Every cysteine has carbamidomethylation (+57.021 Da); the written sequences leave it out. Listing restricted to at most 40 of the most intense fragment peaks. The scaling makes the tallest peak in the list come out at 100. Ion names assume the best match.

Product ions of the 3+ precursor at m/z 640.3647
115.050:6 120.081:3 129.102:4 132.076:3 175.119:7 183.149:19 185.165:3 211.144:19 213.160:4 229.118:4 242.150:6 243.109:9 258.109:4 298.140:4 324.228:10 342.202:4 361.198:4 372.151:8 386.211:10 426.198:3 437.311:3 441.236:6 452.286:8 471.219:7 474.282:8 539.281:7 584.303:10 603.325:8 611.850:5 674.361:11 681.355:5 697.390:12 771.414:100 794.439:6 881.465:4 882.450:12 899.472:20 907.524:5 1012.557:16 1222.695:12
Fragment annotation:
b2	115.050
y1	175.119
LP-28 internal	183.149
VL-28 internal	185.165
LP internal	211.144
VL internal	213.160
EV internal	229.118
IQ internal	242.150
b3	243.109
QE internal	258.109
PAE internal	298.140
LLP internal	324.228
EVL internal	342.202
y2	361.198
b4	372.151
y6^2+	386.211
QPAE internal	426.198
LLPI internal	437.311
y7-18^2+	441.236
PIIQ internal	452.286
b5	471.219
y3	474.282
b6	584.303
y4	603.325
y10^2+	611.850
y5	674.361
b7	697.390
y6	771.414
b8	794.439
y7-18	881.465
y7-17	882.450
y7	899.472
b9	907.524
y8	1012.557
y10	1222.695
Top candidate: GGQEVLLPIIQPAELWR - 0.99
Chemical formula: C89H143N23O24 | Precursor error: +2.4 ppm | Explained intensity: 95% | Bond coverage: 15 of 16 | Residues the ladder does not order: none

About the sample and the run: The protease used was trypsin. Recorded with HCD fragmentation (instrument: Orbitrap Exploris 480).